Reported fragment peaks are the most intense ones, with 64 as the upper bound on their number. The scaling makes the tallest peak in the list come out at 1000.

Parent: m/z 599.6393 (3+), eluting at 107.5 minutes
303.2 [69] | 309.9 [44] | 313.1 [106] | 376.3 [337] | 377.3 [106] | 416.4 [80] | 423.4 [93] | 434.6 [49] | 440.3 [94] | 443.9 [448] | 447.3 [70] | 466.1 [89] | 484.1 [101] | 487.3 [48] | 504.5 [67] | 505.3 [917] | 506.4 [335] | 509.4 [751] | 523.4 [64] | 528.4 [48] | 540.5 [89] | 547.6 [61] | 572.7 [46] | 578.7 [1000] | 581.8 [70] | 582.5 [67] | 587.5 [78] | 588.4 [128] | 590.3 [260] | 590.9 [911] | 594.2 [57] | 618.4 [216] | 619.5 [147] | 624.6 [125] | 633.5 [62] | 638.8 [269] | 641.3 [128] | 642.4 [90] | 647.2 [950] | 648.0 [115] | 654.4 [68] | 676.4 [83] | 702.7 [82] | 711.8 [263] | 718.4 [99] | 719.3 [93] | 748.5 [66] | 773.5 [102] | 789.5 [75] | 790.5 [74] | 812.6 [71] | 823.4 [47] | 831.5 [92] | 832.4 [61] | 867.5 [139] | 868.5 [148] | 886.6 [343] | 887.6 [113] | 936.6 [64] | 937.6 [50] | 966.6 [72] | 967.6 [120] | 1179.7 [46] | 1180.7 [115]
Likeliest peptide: [TMT6plex]-TFYPEVLMM[Oxidation]HQR (likely); alternatively [TMT6plex]-TFYPEVLM[Oxidation]MHQR (long shot)
The site of the modification is ambiguous.
Source protein: Zinc finger protein 217 (ZNF217, O75362)
Species: Homo sapiens
Assigned peaks (first sequence): 416.4 [y6++], 440.3 [y3], 466.1 [y7++], 540.5 [b7++], 578.7 [y9++], 587.5 [y4], 641.3 [b3], 718.4 [y5], 831.5 [y6], 832.4 [y6 iso1], 867.5 [b5], 966.6 [b6]

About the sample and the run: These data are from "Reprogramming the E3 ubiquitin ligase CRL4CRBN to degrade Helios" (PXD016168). Sampled organism(s): Homo sapiens. The sample: run type: fraction series; strain: Jurkat; material: cells; health: T-cell acute lymphoblastic leukemia cell line; time: 4 hours; tmt channels: vehicle (DMSO) x3, ALV1 1 µM, ALV2 1 µM; fraction: 22. Digestion of the proteins employed trypsin. The instrument was Orbitrap Fusion Lumos, and the fragmentation method was CID. Fragment m/z values are accurate only to about 0.5.